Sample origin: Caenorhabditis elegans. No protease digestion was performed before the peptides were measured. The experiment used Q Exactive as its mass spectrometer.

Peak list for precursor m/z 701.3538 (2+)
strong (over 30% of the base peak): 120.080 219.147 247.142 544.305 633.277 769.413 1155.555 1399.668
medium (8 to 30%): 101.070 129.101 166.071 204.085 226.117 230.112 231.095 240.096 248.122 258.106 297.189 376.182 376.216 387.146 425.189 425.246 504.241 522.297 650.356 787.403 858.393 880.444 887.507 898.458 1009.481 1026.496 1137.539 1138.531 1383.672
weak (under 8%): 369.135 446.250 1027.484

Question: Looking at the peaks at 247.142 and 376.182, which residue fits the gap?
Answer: The observed gap, 129.040, agrees with the residue mass of glutamate (E), 129.043.

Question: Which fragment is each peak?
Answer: y7 = 769.41, a2 = 219.15, y5 = 544.31, y10 = 1155.56, b2 = 247.14, b5 = 633.28, imm. F = 120.08, b7 = 858.39, internal PAK = 297.19, internal EQ = 258.11, y2-H2O = 230.11, y9-NH3 = 1009.48, y3 = 376.22, y2 = 248.12, b3 = 376.18, b4 = 504.24, y8 = 898.46, internal EQE = 387.15, internal PQPAK = 522.30, internal QPAK = 425.25, internal EQ-H2O = 240.10, y2-NH3 = 231.10, internal PQ = 226.12, y10-NH3 = 1138.53, imm. Q = 101.07, b10-NH3 = 1137.54, internal PQPAKQ = 650.36, y8-H2O = 880.44, internal EQE-H2O = 369.14

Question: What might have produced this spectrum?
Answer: FVEQEPQPAKQT (prob. 99%)

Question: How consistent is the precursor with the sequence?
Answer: Error in ppm: -0.4 (calculated m/z 701.3541).

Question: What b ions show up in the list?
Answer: b2, b3, b4, b5 and b7.

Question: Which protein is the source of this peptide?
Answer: Protein cab-1 (cab-1, Q93249), residues 260 to 271.

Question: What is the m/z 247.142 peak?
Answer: It is b2 at m/z 247.142: the first 2 residues (FV), charge 1+.